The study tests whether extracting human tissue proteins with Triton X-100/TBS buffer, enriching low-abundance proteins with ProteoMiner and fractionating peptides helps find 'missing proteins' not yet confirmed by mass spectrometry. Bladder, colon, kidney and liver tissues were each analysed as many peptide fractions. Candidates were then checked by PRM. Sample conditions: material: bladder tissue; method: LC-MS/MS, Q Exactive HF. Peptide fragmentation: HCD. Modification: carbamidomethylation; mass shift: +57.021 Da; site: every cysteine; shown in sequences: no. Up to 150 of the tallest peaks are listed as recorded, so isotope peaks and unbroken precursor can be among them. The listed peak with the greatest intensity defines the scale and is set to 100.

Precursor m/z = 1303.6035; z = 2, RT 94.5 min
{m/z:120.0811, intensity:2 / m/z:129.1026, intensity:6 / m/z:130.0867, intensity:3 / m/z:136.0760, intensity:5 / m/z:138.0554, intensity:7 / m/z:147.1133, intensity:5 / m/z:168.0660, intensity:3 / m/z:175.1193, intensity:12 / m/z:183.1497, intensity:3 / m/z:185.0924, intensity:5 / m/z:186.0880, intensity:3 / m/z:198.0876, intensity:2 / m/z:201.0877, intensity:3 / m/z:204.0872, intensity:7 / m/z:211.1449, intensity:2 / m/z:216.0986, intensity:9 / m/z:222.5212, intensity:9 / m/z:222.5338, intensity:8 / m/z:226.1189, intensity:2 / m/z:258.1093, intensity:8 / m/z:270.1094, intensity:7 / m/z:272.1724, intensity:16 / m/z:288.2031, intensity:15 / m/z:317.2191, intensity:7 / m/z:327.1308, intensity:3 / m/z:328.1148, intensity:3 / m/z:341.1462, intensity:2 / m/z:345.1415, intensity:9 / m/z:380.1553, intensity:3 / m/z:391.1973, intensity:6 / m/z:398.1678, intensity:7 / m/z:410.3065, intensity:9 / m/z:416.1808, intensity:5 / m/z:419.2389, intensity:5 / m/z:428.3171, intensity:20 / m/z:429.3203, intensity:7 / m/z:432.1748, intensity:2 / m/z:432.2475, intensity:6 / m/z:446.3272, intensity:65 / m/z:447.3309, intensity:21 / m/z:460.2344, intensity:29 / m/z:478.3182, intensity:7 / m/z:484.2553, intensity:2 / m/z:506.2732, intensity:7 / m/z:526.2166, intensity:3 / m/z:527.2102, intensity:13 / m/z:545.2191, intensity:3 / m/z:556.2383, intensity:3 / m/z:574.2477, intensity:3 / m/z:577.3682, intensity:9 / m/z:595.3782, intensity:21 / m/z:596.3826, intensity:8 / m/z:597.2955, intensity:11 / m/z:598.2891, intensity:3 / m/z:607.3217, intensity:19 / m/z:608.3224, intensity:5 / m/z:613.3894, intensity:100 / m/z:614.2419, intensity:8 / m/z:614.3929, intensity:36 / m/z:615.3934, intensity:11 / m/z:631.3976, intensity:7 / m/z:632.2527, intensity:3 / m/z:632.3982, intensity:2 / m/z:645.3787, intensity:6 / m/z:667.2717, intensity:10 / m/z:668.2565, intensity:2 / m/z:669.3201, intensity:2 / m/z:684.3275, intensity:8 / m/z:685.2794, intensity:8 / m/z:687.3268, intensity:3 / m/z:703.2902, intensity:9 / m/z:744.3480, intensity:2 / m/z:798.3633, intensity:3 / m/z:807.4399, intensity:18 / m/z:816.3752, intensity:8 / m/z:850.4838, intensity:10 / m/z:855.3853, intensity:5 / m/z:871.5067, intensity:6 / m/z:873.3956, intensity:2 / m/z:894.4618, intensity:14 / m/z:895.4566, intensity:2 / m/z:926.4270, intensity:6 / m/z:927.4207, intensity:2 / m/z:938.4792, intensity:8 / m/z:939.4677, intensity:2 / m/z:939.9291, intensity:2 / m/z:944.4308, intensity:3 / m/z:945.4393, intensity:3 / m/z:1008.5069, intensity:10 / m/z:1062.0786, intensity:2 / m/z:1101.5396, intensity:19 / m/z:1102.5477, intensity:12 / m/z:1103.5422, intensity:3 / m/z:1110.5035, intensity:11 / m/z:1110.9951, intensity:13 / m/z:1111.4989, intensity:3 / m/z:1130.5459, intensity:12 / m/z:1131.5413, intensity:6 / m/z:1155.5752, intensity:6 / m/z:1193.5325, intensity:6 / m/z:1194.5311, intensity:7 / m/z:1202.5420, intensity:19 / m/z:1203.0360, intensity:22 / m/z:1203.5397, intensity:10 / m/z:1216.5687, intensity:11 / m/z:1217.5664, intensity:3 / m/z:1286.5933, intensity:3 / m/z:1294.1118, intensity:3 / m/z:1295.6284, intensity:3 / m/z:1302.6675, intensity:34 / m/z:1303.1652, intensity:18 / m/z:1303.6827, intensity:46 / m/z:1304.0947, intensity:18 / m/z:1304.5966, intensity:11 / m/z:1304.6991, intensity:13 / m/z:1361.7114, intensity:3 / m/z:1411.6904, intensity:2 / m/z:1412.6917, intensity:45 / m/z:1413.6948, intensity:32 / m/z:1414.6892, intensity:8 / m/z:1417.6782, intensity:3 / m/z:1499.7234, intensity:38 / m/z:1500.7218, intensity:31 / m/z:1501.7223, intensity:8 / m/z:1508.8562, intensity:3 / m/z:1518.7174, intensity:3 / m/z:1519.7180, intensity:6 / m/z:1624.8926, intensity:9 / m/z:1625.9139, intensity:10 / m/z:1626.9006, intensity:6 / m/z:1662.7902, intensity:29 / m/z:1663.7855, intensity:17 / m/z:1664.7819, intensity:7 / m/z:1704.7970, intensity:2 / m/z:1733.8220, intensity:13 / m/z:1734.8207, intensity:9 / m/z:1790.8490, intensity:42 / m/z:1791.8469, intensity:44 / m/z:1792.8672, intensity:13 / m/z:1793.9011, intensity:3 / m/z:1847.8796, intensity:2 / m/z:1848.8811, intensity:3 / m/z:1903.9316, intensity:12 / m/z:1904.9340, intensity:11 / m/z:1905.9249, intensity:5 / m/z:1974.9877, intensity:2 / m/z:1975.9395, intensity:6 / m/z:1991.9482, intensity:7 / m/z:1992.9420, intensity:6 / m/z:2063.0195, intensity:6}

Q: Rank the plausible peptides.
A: EASQESALGAYSPVDYMSITSFPR, firm

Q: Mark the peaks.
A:
y1 +R	175.12
y2 +P	272.17
y3 +F	419.24
y4 +S	506.27
y5 +T	607.32
y7 +SI	807.44
y8 +M	938.48
y9 +Y	1101.54
y10 +D	1216.57
y12 +PV	1412.69
y13 +S	1499.72
y14 +Y	1662.79
y15 +A	1733.82
y16 +G	1790.85
y17 +L	1903.93
b2 +EA	201.09
b4 +SQ	416.18
b5 +E	545.22
b6 +S	632.25
b7 +A	703.29
b8 +L	816.38
b9 +G	873.40
b10 +A	944.43
b12 +YS	1194.53
b3-18	270.11
b4-18	398.17
b5-18	527.21
b6-18	614.24
b7-18	685.28
b8-18	798.36
b9-18	855.39
b10-18	926.43
internal-SQE-18	327.13
internal-SQE	345.14
internal-SQES	432.17
imm(F)	120.08
imm(Y)	136.08
y5 isotope	608.32
b10 isotope	945.44
y9 isotope	1102.55
y9 2nd isotope	1103.54
y10 isotope	1217.57
y12 isotope	1413.69
y12 2nd isotope	1414.69
y13 isotope	1500.72
y13 2nd isotope	1501.72
y14 isotope	1663.79
y14 2nd isotope	1664.78
y15 isotope	1734.82
y16 isotope	1791.85
y17 isotope	1904.93
y17 2nd isotope	1905.92

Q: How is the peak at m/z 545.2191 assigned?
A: It is b5 at m/z 545.2191: the first 5 residues (EASQE), charge 1+.